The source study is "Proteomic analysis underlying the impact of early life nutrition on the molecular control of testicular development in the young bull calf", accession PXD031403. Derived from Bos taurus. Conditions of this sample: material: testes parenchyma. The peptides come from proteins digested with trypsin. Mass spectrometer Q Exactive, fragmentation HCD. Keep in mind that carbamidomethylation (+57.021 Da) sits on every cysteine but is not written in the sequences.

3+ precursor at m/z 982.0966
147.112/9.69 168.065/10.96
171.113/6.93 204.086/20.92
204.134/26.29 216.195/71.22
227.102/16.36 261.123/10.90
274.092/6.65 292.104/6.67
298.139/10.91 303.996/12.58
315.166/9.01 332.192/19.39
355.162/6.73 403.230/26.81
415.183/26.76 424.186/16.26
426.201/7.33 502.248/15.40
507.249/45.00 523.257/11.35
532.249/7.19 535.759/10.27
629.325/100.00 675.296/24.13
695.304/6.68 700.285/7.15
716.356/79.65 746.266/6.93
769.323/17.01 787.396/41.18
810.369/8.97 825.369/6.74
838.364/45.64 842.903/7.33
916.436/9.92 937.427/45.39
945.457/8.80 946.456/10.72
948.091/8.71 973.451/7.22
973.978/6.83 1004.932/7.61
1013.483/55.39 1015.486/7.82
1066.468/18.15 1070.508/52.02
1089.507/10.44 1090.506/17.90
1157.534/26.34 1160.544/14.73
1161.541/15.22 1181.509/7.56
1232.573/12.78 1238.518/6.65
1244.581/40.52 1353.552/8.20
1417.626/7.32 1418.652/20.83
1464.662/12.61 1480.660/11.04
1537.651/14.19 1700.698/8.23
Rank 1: LGEDPYYVEN[Deamidated]GGGQGYSSGPEASPEAQGK
Reliability: near certain, 98%
Mods: deamidation on N10 | Calculated monoisotopic mass: 2943.2683 Da | Matched intensity: 70% | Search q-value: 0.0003 | Protein: CD34 molecule (CD34, A0A3Q1LL53)
Interpreted peaks:
y6: 629.33
y7: 716.36
y10: 1013.48
y11: 1070.51
b7: 838.36
b8: 937.43
y10 2+: 507.25
y8: 787.40
y13: 1244.58
y4: 403.23
b4: 415.18
y12: 1157.53
y2: 204.13
b6: 675.30
y3: 332.19
b9: 1066.47
int. PE: 227.10
int. PYY: 424.19
b15: 1537.65
y15: 1464.66
int. PYYV: 523.26
int. PEA: 298.14
int. PY: 261.12
y11 2+: 535.76
y9: 916.44
y1: 147.11
y6 2+: 315.17
a7: 810.37
b16: 1700.70
b10: 1181.51
int. YYV: 426.20
b2: 171.11
y17 2+: 825.37
int. GPEA: 355.16
b11: 1238.52